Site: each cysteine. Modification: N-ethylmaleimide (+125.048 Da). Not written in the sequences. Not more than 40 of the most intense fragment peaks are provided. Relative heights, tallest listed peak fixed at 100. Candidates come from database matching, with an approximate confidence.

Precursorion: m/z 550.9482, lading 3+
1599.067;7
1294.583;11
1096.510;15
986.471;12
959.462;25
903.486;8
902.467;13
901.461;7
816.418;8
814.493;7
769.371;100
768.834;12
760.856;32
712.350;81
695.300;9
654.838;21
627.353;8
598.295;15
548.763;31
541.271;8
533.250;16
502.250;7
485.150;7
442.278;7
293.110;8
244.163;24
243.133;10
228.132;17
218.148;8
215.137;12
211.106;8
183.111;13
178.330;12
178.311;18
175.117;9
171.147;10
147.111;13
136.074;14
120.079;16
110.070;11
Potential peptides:
1. LNN[+0.9840]LVHGSEEAELPK [firm]
Modified residues: deamidation on N3 | Calculated mass: 1649.8261 Da | Precursor error: -2.0 ppm | Matched intensity: 64% | Bond coverage: 9 of 14 | Order not shown by the fragments: G7-E12
Fragment annotation:
1599.067;7 (unknown)
1294.583;11 (b12+)
1096.510;15 (y10+)
986.471;12 (unknown)
959.462;25 (y9+)
903.486;8 (unknown)
902.467;13 (unknown)
901.461;7 (unknown)
816.418;8 (unknown)
814.493;7 (unknown)
769.371;100 (y14++)
768.834;12 (unknown)
760.856;32 (y14-NH3++)
712.350;81 (y13++)
695.300;9 (unknown)
654.838;21 (y12++)
627.353;8 (unknown)
598.295;15 (y11++)
548.763;31 (y10++)
541.271;8 (unknown)
533.250;16 (unknown)
502.250;7 (unknown)
485.150;7 (unknown)
442.278;7 (unknown)
293.110;8 (unknown)
244.163;24 (y2+)
243.133;10 (internal EL)
228.132;17 (b2+)
218.148;8 (unknown)
215.137;12 (internal EL-CO)
211.106;8 (b2-NH3+)
183.111;13 (unknown)
178.330;12 (unknown)
178.311;18 (unknown)
175.117;9 (unknown)
171.147;10 (unknown)
147.111;13 (y1+)
136.074;14 (unknown)
120.079;16 (unknown)
110.070;11 (imm H)

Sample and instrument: Species listed for the study: Yarrowia lipolytica and Rhodotorula toruloides. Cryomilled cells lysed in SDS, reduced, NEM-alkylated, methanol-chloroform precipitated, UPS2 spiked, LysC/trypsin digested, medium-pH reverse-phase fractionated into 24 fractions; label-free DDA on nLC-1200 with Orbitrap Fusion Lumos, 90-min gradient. The sample: strain: IFO0880; material: cells; method: label-free data-dependent acquisition, Orbitrap Fusion Lumos. The sample was digested using trypsin. Fragment ions were generated by HCD.